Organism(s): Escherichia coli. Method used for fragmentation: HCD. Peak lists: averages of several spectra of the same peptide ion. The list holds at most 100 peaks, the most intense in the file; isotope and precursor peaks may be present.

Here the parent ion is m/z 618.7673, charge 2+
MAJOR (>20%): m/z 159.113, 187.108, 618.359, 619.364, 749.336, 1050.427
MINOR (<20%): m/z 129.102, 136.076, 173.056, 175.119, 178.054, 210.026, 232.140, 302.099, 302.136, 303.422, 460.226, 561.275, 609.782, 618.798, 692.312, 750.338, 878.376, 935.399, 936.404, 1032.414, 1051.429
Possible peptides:
1. SVDGEGMTNNGR (99%)
Share of listed intensity explained: 60%
Cleavages seen: 9 of 11
Peak labels: 175.119 y1 | 232.140 y2 | 460.226 y4 | 561.275 y5 | 692.312 y6 | 749.336 y7 | 878.376 y8 | 935.399 y9 | 1050.427 y10 | 187.108 b2 | 302.136 b3 | 1032.414 y10-H2O | 159.113 a2 | 173.056 internal DG | 302.099 internal DGE | 750.338 y7 isotope | 936.404 y9 isotope | 1051.429 y10 isotope